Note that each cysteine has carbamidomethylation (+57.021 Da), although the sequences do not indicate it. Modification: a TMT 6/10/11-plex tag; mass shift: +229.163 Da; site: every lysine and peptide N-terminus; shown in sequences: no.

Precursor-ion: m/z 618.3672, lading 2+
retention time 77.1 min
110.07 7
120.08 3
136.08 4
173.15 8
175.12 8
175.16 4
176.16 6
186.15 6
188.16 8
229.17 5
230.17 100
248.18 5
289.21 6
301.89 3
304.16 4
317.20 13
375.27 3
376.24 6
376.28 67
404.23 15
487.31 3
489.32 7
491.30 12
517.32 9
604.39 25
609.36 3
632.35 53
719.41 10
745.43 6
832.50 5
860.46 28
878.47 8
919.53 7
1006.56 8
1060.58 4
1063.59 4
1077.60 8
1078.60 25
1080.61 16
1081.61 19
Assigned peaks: 376.28 = y1, 491.30 = y2, 604.39 = y3, 719.41 = y4, 832.50 = y5, 919.53 = y6, 317.20 = b1, 404.23 = b2, 517.32 = b3, 632.35 = b4, 745.43 = b5, 860.46 = b6, 289.21 = a1, 376.24 = a2, 489.32 = a3, 609.36 = precursor-H2O++, 230.17 = tag ion
Candidate: SSLDLDK
Match probability: 99%
Competing matches: nothing close
Molecular formula: C48[13C]8H96N10[15N]2O18
Monoisotopic mass: 1234.7175 Da
Precursor error: +1.9 ppm

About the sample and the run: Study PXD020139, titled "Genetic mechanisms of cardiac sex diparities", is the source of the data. Species sampled: Mus musculus. Conditions of this sample: material: heart; mixed conditions: sexes and strains or genotypes in one TMT set; fraction: 3. The proteins had been digested by trypsin. Fragmentation was carried out by HCD, with Q Exactive HF as the instrument.